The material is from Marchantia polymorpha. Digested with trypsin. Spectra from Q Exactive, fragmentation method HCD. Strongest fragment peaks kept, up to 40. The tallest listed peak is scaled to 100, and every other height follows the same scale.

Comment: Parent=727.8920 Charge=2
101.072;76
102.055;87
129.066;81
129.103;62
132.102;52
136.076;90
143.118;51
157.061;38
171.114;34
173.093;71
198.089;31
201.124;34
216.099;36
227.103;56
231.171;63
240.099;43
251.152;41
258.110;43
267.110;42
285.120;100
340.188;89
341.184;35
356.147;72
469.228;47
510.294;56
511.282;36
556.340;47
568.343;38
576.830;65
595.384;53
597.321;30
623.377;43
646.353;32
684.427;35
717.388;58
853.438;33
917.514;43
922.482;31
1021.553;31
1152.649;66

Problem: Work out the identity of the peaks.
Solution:
132.102 → y1
231.171 → y2
556.340 → y5
684.427 → y6
1152.649 → y10
576.830 → y10^2+
129.066 → b2
216.099 → b3
198.089 → b3-18
285.120 → b4-18
101.072 → a2
356.147 → int(PEE)
469.228 → int(PEEI)
102.055 → imm E

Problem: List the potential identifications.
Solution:
1. GASSPEEIKPVEVL, probability 0.99

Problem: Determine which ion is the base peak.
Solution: At m/z 285.120: b4-18, corresponding to the first 4 residues (GASS), charge 1+ after loss of water.